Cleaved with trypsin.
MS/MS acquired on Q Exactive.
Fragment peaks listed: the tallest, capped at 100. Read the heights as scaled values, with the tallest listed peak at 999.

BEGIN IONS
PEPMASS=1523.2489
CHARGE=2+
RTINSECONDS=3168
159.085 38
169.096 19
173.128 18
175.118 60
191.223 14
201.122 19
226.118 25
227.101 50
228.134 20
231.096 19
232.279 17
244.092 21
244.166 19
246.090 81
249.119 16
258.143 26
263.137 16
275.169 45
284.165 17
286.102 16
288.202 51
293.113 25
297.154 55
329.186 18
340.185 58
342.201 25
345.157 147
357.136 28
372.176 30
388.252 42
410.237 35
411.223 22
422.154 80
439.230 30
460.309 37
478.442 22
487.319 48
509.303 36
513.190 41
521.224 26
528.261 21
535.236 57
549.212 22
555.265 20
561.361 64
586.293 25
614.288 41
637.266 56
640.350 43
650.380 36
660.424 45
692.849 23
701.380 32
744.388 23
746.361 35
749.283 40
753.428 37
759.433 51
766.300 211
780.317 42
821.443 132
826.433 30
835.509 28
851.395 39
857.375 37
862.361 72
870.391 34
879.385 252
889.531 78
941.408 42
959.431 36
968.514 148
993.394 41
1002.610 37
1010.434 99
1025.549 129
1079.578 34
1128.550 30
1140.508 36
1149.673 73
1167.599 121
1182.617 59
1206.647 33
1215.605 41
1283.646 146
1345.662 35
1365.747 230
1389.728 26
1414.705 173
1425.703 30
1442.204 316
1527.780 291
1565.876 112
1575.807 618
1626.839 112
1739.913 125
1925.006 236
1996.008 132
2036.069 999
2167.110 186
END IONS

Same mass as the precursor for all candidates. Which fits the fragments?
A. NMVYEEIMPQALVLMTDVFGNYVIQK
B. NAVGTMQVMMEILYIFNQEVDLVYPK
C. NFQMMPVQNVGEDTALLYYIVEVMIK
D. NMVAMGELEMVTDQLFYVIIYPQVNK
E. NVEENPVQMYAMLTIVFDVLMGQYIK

It's A: NMVYEEIMPQALVLMTDVFGNYVIQK. Matches (b and y ions) = 20 for A, 1 for B, 1 for C, 3 for D and 0 for E.

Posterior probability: 90%
What each peak is: 226.12 int. PQ; 246.09 b2; 258.14 y2-NH3; 263.14 int. VY; 275.17 y2; 293.11 int. YE; 297.15 int. PQA; 345.16 b3; 372.18 int. EEI; 388.25 y3; 410.24 int. PQAL; 422.15 int. YEE; 487.32 y4; 509.30 int. PQALV; 535.24 int. YEEI; 637.27 b5; 650.38 y5; 749.28 b6-NH3; 766.30 b6; 821.44 y7; 851.40 a7; 862.36 b7-NH3; 879.39 b7; 968.51 y8; 993.39 b8-NH3; 1010.43 b8; 1182.62 y10; 1283.65 y11; 1414.71 y12; 1527.78 y13; 1626.84 y14; 1739.91 y15; 2036.07 y18; 2167.11 y19